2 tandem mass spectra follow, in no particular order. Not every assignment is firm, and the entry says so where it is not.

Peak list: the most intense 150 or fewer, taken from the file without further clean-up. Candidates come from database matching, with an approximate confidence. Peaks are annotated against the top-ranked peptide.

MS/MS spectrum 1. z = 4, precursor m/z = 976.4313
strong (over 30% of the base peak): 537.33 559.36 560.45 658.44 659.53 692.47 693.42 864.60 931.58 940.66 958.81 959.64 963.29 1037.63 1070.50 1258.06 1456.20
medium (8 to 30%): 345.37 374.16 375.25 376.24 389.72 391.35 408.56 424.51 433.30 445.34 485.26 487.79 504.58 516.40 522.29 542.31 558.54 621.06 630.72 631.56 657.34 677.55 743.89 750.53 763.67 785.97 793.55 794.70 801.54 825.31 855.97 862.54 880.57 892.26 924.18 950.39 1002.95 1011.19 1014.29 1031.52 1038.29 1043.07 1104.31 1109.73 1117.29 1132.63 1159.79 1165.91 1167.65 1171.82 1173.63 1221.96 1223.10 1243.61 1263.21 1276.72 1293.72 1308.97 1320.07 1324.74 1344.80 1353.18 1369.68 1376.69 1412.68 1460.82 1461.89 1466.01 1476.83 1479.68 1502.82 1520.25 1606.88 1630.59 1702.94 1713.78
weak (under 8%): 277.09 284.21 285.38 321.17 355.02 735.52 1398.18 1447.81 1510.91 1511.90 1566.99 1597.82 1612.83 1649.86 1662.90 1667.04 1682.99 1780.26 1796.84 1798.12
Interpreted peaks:
mz,ion
391.35,y3+
537.33,b6+
559.36,y5-H2O+
692.47,y6+
793.55,y7+
864.60,y8+
1043.07,b22-H2O++
1070.50,y31+++
1276.72,b26++
1320.07,b27++
1456.20,b30++
1466.01,y14+
1520.25,b31++
Best hit: SGSTGFGTSVNTSSNATSKDESFTSNSSNAQATDSVSER
Confidence in the match: fairly high, 90%
Molecular formula: C154H244N48O71

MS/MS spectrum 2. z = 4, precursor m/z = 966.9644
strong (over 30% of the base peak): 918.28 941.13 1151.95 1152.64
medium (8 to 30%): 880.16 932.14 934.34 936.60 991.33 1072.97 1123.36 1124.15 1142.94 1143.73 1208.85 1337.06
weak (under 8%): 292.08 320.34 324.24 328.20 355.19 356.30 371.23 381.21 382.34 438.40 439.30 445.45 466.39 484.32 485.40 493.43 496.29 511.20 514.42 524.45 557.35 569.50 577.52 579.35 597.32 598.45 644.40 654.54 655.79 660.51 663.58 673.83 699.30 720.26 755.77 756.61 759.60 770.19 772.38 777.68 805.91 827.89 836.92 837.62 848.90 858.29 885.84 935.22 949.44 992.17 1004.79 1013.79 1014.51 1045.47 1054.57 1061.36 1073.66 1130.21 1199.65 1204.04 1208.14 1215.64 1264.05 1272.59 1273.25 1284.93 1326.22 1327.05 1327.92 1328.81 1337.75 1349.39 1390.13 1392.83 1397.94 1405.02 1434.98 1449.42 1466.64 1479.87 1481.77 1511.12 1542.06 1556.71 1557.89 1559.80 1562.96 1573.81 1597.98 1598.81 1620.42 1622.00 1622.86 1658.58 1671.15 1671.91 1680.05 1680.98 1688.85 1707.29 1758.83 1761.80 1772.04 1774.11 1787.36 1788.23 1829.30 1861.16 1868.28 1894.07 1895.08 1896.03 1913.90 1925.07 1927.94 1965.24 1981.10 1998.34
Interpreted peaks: no ion series assigned
Best hit: no confident match

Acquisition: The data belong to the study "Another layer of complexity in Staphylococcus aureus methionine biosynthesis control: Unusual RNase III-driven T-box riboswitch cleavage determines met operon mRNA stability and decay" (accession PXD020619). Sampled organism(s): Staphylococcus aureus subsp. aureus str. Newman. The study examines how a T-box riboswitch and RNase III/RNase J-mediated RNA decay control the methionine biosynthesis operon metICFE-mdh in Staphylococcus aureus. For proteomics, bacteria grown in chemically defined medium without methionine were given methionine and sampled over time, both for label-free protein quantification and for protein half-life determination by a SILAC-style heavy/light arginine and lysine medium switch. Sample conditions: strain: Newman; material: cells; medium: chemically defined medium without methionine; treatment: methionine addition after methionine deprivation; dose: 10 mM methionine. Proteins were digested with trypsin. Fragment masses are of low resolution, good to about 0.5 m/z.